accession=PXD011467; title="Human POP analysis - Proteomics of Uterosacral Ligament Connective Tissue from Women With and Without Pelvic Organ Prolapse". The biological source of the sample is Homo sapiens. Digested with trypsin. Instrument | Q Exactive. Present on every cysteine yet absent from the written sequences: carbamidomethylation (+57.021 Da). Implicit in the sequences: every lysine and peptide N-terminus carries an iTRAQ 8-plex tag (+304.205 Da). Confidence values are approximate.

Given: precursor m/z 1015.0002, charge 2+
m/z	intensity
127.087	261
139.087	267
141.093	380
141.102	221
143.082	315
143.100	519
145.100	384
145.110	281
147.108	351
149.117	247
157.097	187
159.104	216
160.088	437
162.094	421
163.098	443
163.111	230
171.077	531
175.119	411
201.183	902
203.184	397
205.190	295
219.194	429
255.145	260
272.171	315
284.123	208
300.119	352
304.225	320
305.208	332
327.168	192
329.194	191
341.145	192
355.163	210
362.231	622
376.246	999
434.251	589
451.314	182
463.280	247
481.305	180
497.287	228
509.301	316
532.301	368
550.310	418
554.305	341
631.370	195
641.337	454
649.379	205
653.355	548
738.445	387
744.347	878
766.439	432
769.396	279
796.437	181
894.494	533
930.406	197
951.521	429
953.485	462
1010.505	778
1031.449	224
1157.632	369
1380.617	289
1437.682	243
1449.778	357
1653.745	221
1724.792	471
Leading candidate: ASSVTTFTGEPNTCPR (99%)
Modifications: only the fixed ones
Precursor error: -1.5 ppm
Backbone bonds with an ion: 9 of 15
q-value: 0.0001
Protein's organism: Homo sapiens
Neutral mass: 2027.986 Da
Order not fixed by the main ion series: T5-F7, G9-E10, P11-C14
Marked peaks:
376.246 b1
744.347 y6
550.310 b3
175.119 y1
532.301 b3-18
305.208 intact tag
272.171 y2
1380.617 y12
255.145 y2-17
463.280 b2
1031.449 y9
1653.745 y15
284.123 int GEP
649.379 b4
930.406 y8
631.370 b4-18
341.145 int EPN